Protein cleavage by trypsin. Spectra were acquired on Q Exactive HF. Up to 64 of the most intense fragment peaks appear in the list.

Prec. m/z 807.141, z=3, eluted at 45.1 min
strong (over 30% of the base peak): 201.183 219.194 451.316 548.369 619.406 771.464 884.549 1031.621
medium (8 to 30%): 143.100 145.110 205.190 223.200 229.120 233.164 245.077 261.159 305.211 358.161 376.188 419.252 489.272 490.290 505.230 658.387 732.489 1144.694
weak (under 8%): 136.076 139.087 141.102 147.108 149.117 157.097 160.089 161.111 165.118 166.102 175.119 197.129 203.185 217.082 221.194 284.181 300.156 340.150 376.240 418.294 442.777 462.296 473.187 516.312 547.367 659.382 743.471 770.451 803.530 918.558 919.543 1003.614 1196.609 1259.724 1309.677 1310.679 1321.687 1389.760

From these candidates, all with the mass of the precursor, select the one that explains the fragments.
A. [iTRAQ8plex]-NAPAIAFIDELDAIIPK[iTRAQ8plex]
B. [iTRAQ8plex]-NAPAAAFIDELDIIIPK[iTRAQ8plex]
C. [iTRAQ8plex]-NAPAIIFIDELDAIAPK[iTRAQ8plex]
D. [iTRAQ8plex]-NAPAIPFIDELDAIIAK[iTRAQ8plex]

Answer: C

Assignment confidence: 0.90
Competing matches: [iTRAQ8plex]-NAPAIIFIDLEDAIAPK[iTRAQ8plex] [0.05]
Fragment ions (first sequence):
- 217.082: internal DE-CO
- 229.120: internal ID
- 233.164: internal IF-CO
- 245.077: internal DE
- 261.159: internal IF
- 300.156: internal LDA
- 305.211: cleaved tag
- 340.150: internal IDE-H2O
- 358.161: internal IDE
- 376.188: internal FID
- 419.252: b1
- 451.316: y1
- 462.296: a2
- 473.187: internal DELD
- 489.272: internal IFID
- 490.290: b2
- 505.230: internal FIDE
- 548.369: y2
- 619.406: y3
- 658.387: b4
- 732.489: y4
- 743.471: a5
- 771.464: b5
- 803.530: y5
- 884.549: b6
- 918.558: y6
- 1003.614: a7
- 1031.621: b7
- 1144.694: b8
- 1259.724: b9